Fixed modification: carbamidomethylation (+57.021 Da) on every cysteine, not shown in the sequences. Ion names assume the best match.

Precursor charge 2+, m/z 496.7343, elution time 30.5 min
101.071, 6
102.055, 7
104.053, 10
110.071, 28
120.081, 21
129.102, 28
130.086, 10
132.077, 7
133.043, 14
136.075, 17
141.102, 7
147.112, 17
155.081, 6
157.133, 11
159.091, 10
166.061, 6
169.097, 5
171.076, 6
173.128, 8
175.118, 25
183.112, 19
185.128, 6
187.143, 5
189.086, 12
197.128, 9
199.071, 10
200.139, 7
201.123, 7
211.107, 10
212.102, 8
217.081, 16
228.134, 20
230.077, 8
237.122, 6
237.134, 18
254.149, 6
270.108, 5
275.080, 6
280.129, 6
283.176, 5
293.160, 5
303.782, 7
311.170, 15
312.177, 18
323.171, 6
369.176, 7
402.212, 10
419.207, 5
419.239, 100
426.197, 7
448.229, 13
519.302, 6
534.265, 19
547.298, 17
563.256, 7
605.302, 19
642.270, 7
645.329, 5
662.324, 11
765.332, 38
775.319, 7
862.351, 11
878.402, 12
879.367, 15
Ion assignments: y3 419.239, y6 765.332, y1 175.118, imm(F) 120.081, b2 228.134, y5 605.302, y4 534.265, y7 879.367, imm(C(cam)) 133.043, y7-17 862.351, b2-17 211.107, y3-17 402.212, a2 200.139
Candidate sequences:
1. LNCADPFR [almost certain]
Modifications: only the fixed ones
Formula: C42H65N13O13S
Calculated monoisotopic mass: 991.4546 Da
Precursor error: -0.5 ppm
Explained intensity: 38%
Cleavages seen: 6 of 7
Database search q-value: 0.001
Protein match: Balbiani ring protein 3-like (LOC116294647, A0A6P8HP39)
Protein positions: 273-280
Precursor neutral mass: 991.454 Da

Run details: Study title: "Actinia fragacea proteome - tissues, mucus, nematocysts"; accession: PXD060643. Origin (species): Actinia fragacea. Conditions of this sample: extract: SDT buffer protein extract, trypsin digest. The digest was prepared with trypsin. The spectra come from Q Exactive HF, and fragmentation was by HCD.